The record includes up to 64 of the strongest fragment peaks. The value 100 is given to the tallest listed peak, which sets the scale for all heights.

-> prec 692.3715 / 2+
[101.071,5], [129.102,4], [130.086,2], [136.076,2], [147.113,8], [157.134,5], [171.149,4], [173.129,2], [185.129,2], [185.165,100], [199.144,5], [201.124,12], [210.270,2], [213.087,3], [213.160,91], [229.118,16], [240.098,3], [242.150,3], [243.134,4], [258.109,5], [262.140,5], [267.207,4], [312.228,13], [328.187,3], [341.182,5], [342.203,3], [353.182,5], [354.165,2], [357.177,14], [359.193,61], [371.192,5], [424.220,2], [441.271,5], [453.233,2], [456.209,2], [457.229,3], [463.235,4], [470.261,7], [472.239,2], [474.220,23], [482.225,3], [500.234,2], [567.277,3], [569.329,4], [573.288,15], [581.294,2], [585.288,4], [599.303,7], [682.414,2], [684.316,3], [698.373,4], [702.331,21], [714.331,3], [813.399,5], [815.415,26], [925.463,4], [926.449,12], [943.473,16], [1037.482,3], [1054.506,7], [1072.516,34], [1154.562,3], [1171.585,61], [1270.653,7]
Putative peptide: IVVEQLEVDPDK
Reliability: 0.99
Other possibilities: none close
PTMs: none
Monoisotopic mass: 1382.7293 Da
Taxon: Synechocystis sp.
Stretches of unproven order: none
Peak labels: 101.071 imm(Q); 129.102 y(1)-H2O; 130.086 y(1)-NH3; 147.113 y(1); 171.149 internal-VV-CO; 185.165 a(2); 199.144 internal-VV; 201.124 internal-VE-CO; 213.087 internal-DP; 213.160 b(2); 229.118 internal-VE; 240.098 internal-EQ-H2O; 242.150 internal-QL; 243.134 internal-LE; 258.109 internal-EQ; 262.140 y(2); 312.228 b(3); 328.187 internal-VVE; 341.182 y(3)-H2O; 342.203 internal-LEV; 353.182 internal-EQL-H2O; 357.177 internal-VEQ; 359.193 y(3); 371.192 internal-EQL; 441.271 b(4); 456.209 y(4)-H2O; 457.229 internal-LEVD; 463.235 y(8)-H2O++; 470.261 internal-VEQL; 472.239 y(8)++; 474.220 y(4); 500.234 internal-EQLE; 569.329 b(5); 573.288 y(5); 682.414 b(6); 684.316 y(6)-H2O; 702.331 y(6); 815.415 y(7); 925.463 y(8)-H2O; 926.449 y(8)-NH3; 943.473 y(8); 1054.506 y(9)-H2O; 1072.516 y(9); 1154.562 y(10)-NH3; 1171.585 y(10); 1270.653 y(11)

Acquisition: The origin of the sample is Synechocystis sp. PCC 6803 substr. GT-I. Protease: trypsin. Instrument: Q Exactive HF, HCD.